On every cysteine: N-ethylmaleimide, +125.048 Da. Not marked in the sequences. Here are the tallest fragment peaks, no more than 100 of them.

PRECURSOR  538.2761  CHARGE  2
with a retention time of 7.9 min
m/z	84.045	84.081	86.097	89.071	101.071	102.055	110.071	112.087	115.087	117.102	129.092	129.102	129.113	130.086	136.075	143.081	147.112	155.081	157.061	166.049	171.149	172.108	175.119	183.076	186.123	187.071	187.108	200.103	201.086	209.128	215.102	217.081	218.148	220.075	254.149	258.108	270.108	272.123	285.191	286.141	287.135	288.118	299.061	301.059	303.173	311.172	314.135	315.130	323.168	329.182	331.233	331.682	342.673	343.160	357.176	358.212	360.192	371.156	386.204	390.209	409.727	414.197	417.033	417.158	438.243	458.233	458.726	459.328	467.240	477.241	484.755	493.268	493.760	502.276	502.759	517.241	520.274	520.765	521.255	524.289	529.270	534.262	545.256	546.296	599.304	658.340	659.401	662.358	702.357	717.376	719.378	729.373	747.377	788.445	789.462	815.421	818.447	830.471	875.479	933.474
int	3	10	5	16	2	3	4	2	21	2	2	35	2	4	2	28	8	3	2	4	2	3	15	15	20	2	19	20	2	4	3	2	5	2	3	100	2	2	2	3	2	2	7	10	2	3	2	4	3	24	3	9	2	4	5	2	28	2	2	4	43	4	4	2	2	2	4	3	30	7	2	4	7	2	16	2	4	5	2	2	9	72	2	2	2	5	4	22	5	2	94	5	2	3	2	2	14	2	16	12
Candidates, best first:
#1 AADVGKGSSQR | 99%
Calculated monoisotopic mass: 1074.5418 Da
Explained intensity: 71%
Protein's organism: Rattus norvegicus
Peptide ends: one end was not made by the enzyme
Order not shown by the fragments: none
Annotated peaks: {"84.045": "imm(Q-NH3)", "84.081": "imm(K-NH3)", "101.071": "imm(Q)", "112.087": "imm(R-NH3)", "115.087": "a2", "129.113": "imm(R)", "143.081": "b2", "175.119": "y1", "186.123": "internal GK", "187.071": "internal AD", "187.108": "internal DV-CO", "215.102": "internal DV", "258.108": "b3", "272.123": "internal DVG", "285.191": "internal VGK", "286.141": "internal ADV", "303.173": "y2", "323.168": "y6-NH3^2+", "329.182": "a4", "331.682": "y6^2+", "343.160": "internal ADVG", "357.176": "b4", "360.192": "y7^2+", "386.204": "a5", "390.209": "y3", "409.727": "y8^2+", "414.197": "b5", "458.233": "y9-H2O^2+", "458.726": "y9-NH3^2+", "467.240": "y9^2+", "477.241": "y4", "502.759": "y10^2+", "517.241": "y5-NH3", "529.270": "precursor-H2O^2+", "534.262": "y5", "662.358": "y6", "702.357": "y7-NH3", "719.378": "y7", "818.447": "y8", "933.474": "y9"}

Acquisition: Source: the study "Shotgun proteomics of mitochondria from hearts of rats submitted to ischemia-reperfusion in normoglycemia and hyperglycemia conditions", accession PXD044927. Sample source (organism): Rattus norvegicus. Experimental condition: material: cardiac mitochondria; treatment: ex vivo ischemia-reperfusion; medium: hyperglycemic Krebs-Henseleit buffer. The digesting enzyme was trypsin. What were the spectra measured on? Q Exactive HF.